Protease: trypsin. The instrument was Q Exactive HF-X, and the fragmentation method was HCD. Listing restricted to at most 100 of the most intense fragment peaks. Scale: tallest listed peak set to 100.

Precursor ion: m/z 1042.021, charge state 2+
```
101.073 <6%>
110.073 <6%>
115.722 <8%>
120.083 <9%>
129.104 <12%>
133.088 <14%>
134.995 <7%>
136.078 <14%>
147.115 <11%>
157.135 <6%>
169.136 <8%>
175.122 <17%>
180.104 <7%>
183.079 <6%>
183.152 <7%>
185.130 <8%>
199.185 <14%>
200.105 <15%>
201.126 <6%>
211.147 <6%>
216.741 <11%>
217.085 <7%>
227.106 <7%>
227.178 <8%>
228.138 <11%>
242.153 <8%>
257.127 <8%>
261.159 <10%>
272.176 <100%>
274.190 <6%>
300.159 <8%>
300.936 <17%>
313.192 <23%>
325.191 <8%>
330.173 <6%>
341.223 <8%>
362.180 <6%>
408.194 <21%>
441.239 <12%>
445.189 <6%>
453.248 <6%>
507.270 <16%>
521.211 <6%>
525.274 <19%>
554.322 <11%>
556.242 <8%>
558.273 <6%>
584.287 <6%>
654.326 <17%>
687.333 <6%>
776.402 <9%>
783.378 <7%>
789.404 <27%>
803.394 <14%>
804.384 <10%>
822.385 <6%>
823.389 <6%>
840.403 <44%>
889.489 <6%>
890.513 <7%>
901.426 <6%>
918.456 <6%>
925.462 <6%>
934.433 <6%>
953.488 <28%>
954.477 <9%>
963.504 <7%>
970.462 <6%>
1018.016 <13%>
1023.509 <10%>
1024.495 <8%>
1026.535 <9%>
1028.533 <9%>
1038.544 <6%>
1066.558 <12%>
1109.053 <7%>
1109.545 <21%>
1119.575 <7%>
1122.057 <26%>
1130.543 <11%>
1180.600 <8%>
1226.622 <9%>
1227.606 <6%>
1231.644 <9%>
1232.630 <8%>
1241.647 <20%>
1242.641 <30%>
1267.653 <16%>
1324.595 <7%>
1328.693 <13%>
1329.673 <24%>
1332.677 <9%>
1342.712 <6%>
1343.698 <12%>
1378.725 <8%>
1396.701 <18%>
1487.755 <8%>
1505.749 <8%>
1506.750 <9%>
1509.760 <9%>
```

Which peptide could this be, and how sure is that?
AQGTSEIESNIIGEFVM(+15.99)NK
Probability: 99%
Competing matches: nothing close

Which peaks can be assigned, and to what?
147.115  y1+
261.159  y2+
408.194  y3+
507.270  y4+
654.326  y5+
783.378  y6+
840.403  y7+
953.488  y8+
1066.558  y9+
1180.600  y10+
1267.653  y11+
1396.701  y12+
1509.760  y13+
200.105  b2+
257.127  b3+
687.333  b7+
1130.543  b11+
129.104  y1-H2O+
776.402  y7-CH4SO+
822.385  y7-H2O+
823.389  y7-NH3+
889.489  y8-CH4SO+
525.274  y9-NH3++
183.079  b2-NH3+
556.242  b6-H2O+
1226.622  b12-NH3+
300.159  IGE internal
341.223  NII internal
101.073  Imm-Q
120.083  Imm-F

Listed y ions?
y1, y2, y3, y4, y5, y6, y7, y8, y9, y10, y11, y12 and y13.

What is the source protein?
Transcriptional repressor NrdR (nrdR, A0A1D2JZX9, Brochothrix thermosphacta), residues 97 to 115.

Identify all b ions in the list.
b2, b3, b7 and b11.

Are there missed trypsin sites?
None.